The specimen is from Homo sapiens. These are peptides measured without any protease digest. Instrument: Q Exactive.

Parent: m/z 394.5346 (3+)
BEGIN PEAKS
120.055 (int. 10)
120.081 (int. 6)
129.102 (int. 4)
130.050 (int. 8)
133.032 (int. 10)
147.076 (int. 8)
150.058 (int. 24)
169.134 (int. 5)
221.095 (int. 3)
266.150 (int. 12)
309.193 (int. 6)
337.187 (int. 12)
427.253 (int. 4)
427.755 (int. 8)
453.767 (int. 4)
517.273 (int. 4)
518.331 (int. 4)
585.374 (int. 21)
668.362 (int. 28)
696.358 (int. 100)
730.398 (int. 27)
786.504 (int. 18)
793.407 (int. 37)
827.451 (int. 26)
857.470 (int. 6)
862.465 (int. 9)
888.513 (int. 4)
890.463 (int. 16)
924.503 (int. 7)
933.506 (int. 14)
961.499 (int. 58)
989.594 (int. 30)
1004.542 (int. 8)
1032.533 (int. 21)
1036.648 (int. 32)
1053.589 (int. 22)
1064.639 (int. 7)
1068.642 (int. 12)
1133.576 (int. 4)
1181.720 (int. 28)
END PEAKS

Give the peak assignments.
150.06	y1
221.10	y2
696.36	b6
793.41	b7
890.46	b8
961.50	b9
1032.53	b10
668.36	a6
862.47	a8
933.51	a9
1004.54	a10
266.15	int(PPA)
337.19	int(PPAA)
120.08	Imm-F

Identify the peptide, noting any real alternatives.
APRSFHPPAAM
Confidence in the match: firm

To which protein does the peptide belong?
Protein VCF1 (VCF1, Q969W3), residues 57 to 67.